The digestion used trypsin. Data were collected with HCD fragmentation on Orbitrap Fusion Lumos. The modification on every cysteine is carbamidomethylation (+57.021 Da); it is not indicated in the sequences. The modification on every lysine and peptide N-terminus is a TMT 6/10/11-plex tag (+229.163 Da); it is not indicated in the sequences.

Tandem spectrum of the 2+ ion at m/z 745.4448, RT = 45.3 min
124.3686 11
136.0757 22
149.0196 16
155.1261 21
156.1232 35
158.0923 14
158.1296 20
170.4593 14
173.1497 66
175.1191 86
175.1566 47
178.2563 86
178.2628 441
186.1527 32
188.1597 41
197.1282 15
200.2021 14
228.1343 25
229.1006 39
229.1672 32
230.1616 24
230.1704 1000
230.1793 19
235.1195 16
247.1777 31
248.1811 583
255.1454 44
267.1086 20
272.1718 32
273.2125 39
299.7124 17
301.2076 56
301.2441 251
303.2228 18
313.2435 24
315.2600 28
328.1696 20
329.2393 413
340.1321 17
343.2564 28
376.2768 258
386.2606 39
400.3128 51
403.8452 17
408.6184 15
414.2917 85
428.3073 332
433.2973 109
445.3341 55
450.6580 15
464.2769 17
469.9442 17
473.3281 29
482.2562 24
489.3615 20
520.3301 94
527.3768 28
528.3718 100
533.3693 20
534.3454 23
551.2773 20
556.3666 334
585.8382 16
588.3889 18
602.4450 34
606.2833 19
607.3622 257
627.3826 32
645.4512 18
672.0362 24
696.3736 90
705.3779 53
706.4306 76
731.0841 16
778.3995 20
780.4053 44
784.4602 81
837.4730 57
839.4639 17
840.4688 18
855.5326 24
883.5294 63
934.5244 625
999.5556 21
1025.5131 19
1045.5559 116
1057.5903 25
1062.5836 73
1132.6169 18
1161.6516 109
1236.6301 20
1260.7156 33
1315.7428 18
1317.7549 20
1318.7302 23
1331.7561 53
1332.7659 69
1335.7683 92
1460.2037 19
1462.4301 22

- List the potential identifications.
  1. VVQPMVSSGK [99%]

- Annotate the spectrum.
  228.1343 is int(VQ) | 229.1006 is int(PM) | 230.1704 is intact tag | 301.2441 is a1 | 328.1696 is int(PMV) | 329.2393 is b1 | 376.2768 is y1 | 400.3128 is a2 | 428.3073 is b2 | 433.2973 is y2 | 520.3301 is y3 | 528.3718 is a3 | 556.3666 is b3 | 607.3622 is y4 | 706.4306 is y5 | 784.4602 is b5 | 837.4730 is y6 | 855.5326 is a6 | 883.5294 is b6 | 934.5244 is y7 | 1045.5559 is y8-17 | 1057.5903 is b8 | 1062.5836 is y8 | 1161.6516 is y9

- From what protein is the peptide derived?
  Disks large-associated protein 5 (Dlgap5, A0A9J7ET83), residues 193 to 202 (other genes whose proteins hold it: 2).

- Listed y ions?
  y1, y2, y3, y4, y5, y6, y7, y8 and y9.

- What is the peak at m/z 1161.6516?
  mz=1161.6516; ion=y9; description=the last 9 residues (VQPMVSSGK), charge 1+